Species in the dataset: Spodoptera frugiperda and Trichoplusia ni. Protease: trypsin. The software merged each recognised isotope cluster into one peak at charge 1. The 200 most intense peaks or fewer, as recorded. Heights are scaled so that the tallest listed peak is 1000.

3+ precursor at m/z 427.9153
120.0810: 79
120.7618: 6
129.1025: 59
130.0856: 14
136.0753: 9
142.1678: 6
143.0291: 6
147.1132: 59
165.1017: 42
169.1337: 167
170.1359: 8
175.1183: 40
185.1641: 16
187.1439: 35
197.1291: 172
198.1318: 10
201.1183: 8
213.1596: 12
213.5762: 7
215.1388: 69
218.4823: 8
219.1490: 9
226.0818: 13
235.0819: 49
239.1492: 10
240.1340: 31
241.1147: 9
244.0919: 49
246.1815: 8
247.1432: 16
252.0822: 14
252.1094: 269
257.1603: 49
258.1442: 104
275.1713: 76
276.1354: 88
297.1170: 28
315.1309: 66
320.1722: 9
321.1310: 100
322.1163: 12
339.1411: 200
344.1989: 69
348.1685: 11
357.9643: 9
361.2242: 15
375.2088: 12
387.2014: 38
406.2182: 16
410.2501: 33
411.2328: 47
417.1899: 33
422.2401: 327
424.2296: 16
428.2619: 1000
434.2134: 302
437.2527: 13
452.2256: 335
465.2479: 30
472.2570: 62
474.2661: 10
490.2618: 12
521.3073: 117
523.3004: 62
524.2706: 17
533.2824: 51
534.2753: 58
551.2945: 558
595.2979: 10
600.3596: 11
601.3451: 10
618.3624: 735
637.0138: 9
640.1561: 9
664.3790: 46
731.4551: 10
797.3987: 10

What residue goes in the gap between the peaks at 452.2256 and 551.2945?
The step is 99.0689; valine (V) has residue mass 99.0684 and matches it.

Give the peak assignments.
F immonium (120.0810), y1-H2O (129.1025), y1-NH3 (130.0856), y1 (147.1132), int. PV-CO (169.1337), int. PV-CO isotope (170.1359), int. IV-CO (185.1641), int. PV (197.1291), int. PV isotope (198.1318), int. IV (213.1596), int. VF-CO (219.1490), b2-NH3 (235.0819), int. VF (247.1432), b2 (252.1094), y2-H2O (257.1603), y2-NH3 (258.1442), y2 (275.1713), int. FQ (276.1354), b3-H2O (321.1310), b3-NH3 (322.1163), b3 (339.1411), int. PVF (344.1989), y3 (422.2401), a4 (424.2296), b4-H2O (434.2134), int. HSIV (437.2527), b4 (452.2256), int. PVFQ (472.2570), y4 (521.3073), a5 (523.3004), b5-H2O (533.2824), b5 (551.2945), y5 (618.3624), b6 (664.3790)

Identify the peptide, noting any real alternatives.
NHSIVIPVFQK [99%]

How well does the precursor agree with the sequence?
Error 0.0 ppm vs. calculated m/z 427.9153.

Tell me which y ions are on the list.
y1, y2, y3, y4 and y5.

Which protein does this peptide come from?
Uncharacterized protein LOC113507671 (LOC113507671, A0A7E5WZR1, Trichoplusia ni), residues 55 to 65.

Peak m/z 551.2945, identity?
m/z 551.2945 is b5: the first 5 residues (NHSIV), charge 1+.